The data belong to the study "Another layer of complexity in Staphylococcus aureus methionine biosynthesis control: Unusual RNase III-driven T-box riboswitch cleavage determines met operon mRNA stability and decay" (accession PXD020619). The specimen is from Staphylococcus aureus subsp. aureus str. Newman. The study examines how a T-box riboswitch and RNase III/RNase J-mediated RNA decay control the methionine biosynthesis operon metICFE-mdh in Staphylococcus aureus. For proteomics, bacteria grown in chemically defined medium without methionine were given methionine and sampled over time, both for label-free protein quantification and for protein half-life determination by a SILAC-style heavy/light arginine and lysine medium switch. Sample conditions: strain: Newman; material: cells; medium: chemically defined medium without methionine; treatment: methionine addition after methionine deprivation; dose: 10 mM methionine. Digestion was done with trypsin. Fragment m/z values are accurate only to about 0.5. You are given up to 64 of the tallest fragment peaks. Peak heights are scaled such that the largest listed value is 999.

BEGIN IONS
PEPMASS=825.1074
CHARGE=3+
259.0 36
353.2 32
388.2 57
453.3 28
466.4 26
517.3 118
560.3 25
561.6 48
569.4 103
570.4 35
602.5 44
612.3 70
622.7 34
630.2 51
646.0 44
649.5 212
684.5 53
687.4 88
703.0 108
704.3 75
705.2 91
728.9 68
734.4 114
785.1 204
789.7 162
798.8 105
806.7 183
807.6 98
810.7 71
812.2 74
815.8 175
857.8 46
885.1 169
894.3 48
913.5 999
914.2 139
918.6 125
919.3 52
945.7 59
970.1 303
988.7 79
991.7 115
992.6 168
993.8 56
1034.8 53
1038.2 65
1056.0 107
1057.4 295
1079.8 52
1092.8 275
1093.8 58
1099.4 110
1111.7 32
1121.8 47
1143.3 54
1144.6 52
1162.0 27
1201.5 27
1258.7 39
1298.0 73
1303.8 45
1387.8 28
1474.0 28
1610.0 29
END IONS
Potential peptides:
1) EM(+15.99)EEIGLSTGLPLVLHGGTGIPTK(+8.01) (90%)
Molecular formula: C102[13C]6H181N25[15N]2O36S | Calculated mass: 2472.3025 Da | Mass error: -0.9 ppm | Intensity explained: 40% | Bonds covered: 10 of 23 | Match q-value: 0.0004 | Protein: Fructose-bisphosphate aldolase (fba, P67477) | Protein positions: 194-217 | Organism: Staphylococcus aureus | Measured neutral mass: 2472.300 Da | Order not fixed by the main ion series: E1-M2, L7-S8, T9-L11, P12-V14, L15-G20, P22-K24
Explained peaks:
259.0,b2-H2O
353.2,y3
388.2,b3-H2O
466.4,y4
630.2,b5-H2O
649.5,y13^2
687.4,b6-H2O
705.2,b6
734.4,y15^2 or b14-H2O^2
785.1,y16^2
885.1,y18^2
913.5,y19^2
970.1,y20^2
988.7,y10
1034.8,y21^2
1099.4,y22^2